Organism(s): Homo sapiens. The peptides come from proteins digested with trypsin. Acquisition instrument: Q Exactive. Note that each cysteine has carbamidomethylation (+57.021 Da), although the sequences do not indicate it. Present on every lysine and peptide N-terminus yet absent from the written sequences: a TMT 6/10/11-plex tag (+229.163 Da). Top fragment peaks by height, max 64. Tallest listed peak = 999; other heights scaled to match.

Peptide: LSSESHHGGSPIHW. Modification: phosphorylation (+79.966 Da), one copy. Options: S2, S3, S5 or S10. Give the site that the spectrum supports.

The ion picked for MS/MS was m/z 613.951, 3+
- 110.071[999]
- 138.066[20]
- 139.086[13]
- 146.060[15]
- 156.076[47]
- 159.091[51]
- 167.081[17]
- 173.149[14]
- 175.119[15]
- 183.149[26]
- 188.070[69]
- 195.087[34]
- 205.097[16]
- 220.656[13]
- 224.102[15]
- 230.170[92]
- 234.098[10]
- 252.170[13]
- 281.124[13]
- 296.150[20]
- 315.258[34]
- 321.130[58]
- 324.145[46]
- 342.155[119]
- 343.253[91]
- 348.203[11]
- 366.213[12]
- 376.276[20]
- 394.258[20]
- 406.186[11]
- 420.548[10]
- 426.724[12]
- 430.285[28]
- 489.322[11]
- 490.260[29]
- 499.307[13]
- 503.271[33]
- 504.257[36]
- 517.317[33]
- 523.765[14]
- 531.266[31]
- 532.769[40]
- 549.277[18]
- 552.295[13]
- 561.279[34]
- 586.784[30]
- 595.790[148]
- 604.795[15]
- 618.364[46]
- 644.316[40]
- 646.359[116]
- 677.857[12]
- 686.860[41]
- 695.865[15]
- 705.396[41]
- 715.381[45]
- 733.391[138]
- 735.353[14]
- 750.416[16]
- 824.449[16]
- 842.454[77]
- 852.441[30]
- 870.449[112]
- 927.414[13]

The site is S10: LSSESHHGGS[Phospho]PIHW. S10, not S5, is consistent with b8^2+ at 532.769, b5 at 733.391 and b6 at 870.449. Agreement with b4 at 646.359, b5 at 733.391 and b6 at 870.449 is found for S10 but not for S3. Modification at S10 explains b4 at 646.359, b5 at 733.391 and b6 at 870.449; modification at S2 does not.

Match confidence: very high
Fragment ions:
* 110.071 = Imm-H
* 159.091 = Imm-W
* 195.087 = HG internal
* 205.097 = y1
* 230.170 = intact tag
* 315.258 = a1
* 324.145 = y2-18
* 342.155 = y2
* 343.253 = b1
* 348.203 = PIH internal
* 426.724 = b6-18^2+
* 430.285 = b2
* 489.322 = a3
* 499.307 = b3-18
* 504.257 = b7^2+
* 517.317 = b3
* 523.765 = b8-18^2+
* 532.769 = b8^2+
* 552.295 = y4
* 561.279 = b9^2+
* 595.790 = b10-98^2+
* 618.364 = a4
* 644.316 = b11-98^2+
* 646.359 = b4
* 705.396 = a5
* 715.381 = b5-18
* 733.391 = b5
* 735.353 = y7-98
* 842.454 = a6
* 852.441 = b6-18
* 870.449 = b6